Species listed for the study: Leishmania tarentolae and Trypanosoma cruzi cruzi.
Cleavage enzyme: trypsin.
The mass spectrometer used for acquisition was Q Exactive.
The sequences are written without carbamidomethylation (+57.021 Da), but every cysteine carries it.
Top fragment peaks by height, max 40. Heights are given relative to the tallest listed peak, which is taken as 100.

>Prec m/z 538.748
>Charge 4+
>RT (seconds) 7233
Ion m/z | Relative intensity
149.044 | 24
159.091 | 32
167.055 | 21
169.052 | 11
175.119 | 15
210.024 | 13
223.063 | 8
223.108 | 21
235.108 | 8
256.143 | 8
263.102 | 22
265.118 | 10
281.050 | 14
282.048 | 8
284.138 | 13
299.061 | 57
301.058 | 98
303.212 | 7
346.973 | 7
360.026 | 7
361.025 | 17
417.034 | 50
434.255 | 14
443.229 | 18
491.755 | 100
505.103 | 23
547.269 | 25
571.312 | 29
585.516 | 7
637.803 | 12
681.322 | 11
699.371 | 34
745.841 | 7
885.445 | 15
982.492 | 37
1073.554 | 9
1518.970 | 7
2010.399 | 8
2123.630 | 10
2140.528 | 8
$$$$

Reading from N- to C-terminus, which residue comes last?
Residue: arginine (R).

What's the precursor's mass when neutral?
2150.963 Da, where the mass equals 4 times (m/z − 1.00728).

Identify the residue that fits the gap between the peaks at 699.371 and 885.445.
Subtraction gives 186.074, which matches the residue mass of tryptophan (W) (186.079).

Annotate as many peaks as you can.
491.76 -> y(7)++; 982.49 -> y(7); 699.37 -> y(5); 159.09 -> imm. W; 571.31 -> y(4); 547.27 -> y(8)-H2O++; 263.10 -> b(2); 443.23 -> y(6)++; 885.45 -> y(6); 175.12 -> y(1); 434.26 -> y(3); 284.14 -> int(PW); 637.80 -> y(9)++; 681.32 -> y(10)++; 235.11 -> a(2); 256.14 -> int(PW-CO); 745.84 -> y(11)++; 303.21 -> y(2)

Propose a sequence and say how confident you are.
* FDVWNESYEPWQHMKR [high, 99%]